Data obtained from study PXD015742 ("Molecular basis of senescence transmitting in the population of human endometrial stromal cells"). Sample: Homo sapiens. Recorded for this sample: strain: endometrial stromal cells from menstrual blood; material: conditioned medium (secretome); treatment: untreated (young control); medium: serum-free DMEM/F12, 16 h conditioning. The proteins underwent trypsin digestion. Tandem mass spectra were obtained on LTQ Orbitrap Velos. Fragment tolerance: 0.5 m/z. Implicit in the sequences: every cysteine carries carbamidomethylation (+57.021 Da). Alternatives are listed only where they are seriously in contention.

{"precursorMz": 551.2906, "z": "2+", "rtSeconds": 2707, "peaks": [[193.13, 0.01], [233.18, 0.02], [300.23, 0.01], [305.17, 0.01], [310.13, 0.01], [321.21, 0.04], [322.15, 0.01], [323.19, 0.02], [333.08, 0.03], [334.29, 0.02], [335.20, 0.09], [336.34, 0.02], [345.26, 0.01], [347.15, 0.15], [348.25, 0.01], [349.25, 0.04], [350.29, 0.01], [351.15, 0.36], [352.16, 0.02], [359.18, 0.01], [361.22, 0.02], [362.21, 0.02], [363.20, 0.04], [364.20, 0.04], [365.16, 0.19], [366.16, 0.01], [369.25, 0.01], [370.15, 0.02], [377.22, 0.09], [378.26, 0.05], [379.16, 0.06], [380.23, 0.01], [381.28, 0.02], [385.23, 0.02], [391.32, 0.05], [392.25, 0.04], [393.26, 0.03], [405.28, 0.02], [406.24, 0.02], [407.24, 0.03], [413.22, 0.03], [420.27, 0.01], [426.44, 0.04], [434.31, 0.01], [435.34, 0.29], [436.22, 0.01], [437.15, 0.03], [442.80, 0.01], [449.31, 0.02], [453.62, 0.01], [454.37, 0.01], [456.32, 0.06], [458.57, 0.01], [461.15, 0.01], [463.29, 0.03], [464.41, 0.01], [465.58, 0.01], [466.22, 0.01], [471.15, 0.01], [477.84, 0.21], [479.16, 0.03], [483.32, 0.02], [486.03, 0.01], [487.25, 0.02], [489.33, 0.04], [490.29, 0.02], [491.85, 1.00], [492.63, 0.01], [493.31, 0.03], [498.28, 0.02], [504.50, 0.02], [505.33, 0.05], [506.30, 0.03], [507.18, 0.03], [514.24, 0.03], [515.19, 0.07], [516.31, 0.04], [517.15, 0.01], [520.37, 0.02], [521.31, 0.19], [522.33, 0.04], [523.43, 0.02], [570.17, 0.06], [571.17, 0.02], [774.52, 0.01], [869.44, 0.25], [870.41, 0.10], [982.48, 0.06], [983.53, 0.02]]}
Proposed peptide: TAHFLPMAIT
Confidence in the match: high
Modifications: none | Elemental formula: C51H80N12O13S | Calculated mass: 1100.5689 Da | Mass error: -2.0 ppm | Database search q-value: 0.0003 | Protein's organism: Homo sapiens | Observed mass: 1100.567 Da | Stretches of unproven order: T1-L5, M7-A8, I9-T10
Fragment ions: 435.34 y4 | 570.17 b5 | 869.44 b8 | 514.24 y5-H2O | 491.85 b9++ or y9-H2O++ | 436.22 y4 isotope | 571.17 b5 isotope | 870.41 b8 isotope